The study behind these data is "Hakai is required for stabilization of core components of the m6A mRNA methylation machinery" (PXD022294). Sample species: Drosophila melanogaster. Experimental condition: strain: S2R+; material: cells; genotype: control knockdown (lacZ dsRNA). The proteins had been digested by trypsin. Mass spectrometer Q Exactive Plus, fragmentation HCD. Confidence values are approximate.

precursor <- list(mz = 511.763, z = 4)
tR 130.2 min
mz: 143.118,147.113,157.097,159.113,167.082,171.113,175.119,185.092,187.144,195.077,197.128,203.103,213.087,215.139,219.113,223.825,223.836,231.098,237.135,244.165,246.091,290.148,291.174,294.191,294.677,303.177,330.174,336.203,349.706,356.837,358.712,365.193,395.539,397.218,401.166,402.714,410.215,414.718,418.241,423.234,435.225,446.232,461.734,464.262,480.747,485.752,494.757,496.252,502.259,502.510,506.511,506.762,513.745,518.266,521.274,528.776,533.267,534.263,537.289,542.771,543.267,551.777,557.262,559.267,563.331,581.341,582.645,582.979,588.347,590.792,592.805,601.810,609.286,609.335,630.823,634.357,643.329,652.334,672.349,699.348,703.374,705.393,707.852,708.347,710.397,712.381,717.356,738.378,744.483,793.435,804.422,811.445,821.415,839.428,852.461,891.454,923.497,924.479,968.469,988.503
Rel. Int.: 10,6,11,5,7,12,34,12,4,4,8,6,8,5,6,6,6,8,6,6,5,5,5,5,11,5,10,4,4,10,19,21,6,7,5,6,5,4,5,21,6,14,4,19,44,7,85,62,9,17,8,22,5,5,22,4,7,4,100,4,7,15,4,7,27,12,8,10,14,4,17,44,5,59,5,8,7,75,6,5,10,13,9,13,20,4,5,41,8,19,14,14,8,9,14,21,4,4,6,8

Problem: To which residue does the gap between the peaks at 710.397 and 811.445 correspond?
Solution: They sit 101.048 apart, and that matches threonine (T) (residue mass 101.048).

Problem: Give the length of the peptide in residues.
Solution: It has 18 residues.

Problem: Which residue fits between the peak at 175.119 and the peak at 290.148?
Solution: The gap is 115.029, which matches aspartate (D), residue mass 115.027.

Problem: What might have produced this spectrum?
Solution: {"NLHVVFTMNPSTDGLKDR": "99%"}

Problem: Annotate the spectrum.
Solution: [(175.119, "y1"), (290.148, "y2"), (294.677, "y5^2+"), (330.174, "y9^3+"), (336.203, "int. HVV"), (365.193, "b3"), (397.218, "b7-18^2+"), (401.166, "int. PSTD"), (402.714, "y7^2+"), (418.241, "y3"), (446.232, "y8^2+"), (464.262, "b4"), (485.752, "y9-18^2+"), (494.757, "y9^2+"), (542.771, "y10-18^2+"), (543.267, "y10-17^2+"), (551.777, "y10^2+"), (563.331, "b5"), (588.347, "y5"), (703.374, "y6"), (710.397, "b6"), (793.435, "b7-18"), (804.422, "y7"), (811.445, "b7"), (891.454, "y8"), (924.479, "b8-18"), (988.503, "y9")]

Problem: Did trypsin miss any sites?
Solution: 1 skipped, after K16.

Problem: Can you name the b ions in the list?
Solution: b3, b4, b5, b6 and b7.